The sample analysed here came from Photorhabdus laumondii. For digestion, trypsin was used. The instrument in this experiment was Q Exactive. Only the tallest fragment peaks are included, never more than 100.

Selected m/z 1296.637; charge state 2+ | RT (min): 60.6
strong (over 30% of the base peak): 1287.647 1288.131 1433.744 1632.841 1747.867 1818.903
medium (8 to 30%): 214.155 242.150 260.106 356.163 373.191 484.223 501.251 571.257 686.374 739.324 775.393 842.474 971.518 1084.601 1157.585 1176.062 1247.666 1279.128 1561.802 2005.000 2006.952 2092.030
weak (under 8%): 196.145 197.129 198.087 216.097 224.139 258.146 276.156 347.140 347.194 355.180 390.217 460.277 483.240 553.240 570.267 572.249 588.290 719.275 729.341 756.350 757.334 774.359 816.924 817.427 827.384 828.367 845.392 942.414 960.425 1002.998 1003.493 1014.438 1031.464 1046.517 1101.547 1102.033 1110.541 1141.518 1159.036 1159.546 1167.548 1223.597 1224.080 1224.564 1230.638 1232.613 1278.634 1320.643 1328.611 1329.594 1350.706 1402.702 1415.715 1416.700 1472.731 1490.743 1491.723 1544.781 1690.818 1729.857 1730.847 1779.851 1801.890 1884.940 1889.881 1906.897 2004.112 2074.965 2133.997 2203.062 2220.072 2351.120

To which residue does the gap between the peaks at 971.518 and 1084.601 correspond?
Gap: 113.083 | Match: leucine or isoleucine (L/I) | Residue mass: 113.084

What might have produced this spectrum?
QIMQSWADAQWYLERPELAEK
Confidence in the match: 99%

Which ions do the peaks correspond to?
276.156 is y2; 347.194 is y3; 460.277 is y4; 686.374 is y6; 842.474 is y7; 971.518 is y8; 1084.601 is y9; 1247.666 is y10; 1433.744 is y11; 1561.802 is y12; 1632.841 is y13; 816.924 is y13(2+); 1747.867 is y14; 1818.903 is y15; 2005.000 is y16; 1002.998 is y16(2+); 2092.030 is y17; 1046.517 is y17(2+); 2220.072 is y18; 1110.541 is y18(2+); 2351.120 is y19; 1176.062 is y19(2+); 1232.613 is y20(2+); 242.150 is b2; 373.191 is b3; 501.251 is b4; 774.359 is b6; 845.392 is b7; 960.425 is b8; 1031.464 is b9; 1906.897 is b15; 258.146 is y2-18; 1230.638 is y10-17; 1544.781 is y12-17; 1729.857 is y14-18; 1730.847 is y14-17; 1801.890 is y15-17; 2203.062 is y18-17; 1102.033 is y18-17(2+); 1167.548 is y19-17(2+); 1224.080 is y20-17(2+); 224.139 is b2-18; 355.180 is b3-18; 356.163 is b3-17; 483.240 is b4-18; 484.223 is b4-17; 570.267 is b5-18; 571.257 is b5-17; 756.350 is b6-18; 757.334 is b6-17; 827.384 is b7-18; 828.367 is b7-17; 942.414 is b8-18; 1014.438 is b9-17; 1141.518 is b10-18; 1889.881 is b15-17; 214.155 is a2; 1288.131 is precursor-17(2+); 198.087 is internal QS-18; 216.097 is internal QS; 260.106 is internal MQ; 347.140 is internal MQS; 817.427 is y13(2+) iso1; 1003.493 is y16(2+) iso1; 1224.564 is y20-17(2+) iso1